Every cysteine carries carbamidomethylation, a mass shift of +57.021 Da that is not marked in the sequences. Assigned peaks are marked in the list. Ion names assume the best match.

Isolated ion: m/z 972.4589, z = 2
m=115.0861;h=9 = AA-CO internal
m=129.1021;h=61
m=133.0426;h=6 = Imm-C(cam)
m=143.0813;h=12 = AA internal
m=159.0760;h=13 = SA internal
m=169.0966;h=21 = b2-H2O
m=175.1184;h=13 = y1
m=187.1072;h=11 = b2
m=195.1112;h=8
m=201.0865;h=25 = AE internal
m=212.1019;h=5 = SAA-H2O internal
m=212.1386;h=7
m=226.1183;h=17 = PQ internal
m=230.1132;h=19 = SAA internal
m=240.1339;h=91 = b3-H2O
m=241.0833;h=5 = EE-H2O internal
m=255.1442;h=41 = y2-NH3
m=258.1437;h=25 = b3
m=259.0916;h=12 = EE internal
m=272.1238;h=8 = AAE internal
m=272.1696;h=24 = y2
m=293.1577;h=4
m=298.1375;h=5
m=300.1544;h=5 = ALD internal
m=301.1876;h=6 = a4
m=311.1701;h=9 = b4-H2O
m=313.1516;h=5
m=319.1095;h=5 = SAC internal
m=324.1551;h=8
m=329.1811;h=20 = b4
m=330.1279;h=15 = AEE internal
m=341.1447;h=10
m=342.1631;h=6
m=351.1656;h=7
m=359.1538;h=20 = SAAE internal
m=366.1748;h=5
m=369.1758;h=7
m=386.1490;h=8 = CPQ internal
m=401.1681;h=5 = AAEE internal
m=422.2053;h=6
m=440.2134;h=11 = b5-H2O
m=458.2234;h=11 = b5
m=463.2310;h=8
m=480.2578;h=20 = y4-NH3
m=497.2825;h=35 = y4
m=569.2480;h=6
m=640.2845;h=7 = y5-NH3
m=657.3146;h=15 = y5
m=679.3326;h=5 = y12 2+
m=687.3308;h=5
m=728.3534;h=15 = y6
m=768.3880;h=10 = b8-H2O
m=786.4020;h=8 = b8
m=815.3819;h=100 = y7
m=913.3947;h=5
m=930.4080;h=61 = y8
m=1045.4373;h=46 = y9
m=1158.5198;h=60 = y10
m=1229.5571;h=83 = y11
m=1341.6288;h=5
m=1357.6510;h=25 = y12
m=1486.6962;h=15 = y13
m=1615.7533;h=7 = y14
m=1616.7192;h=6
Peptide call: VSAAEEKALDDSACPQPR (high)
Modifications: only the fixed ones; Monoisotopic mass: 1942.9055 Da; Error: -1.1 ppm; Intensity explained: 85%; Backbone bonds with an ion: 15 of 17; Precursor neutral mass: 1942.903 Da; Stretches of unproven order: V1-S2, P15-Q16

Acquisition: Sample details: run type: standard. Fragmentation was carried out by HCD. The peptides are synthetic standards.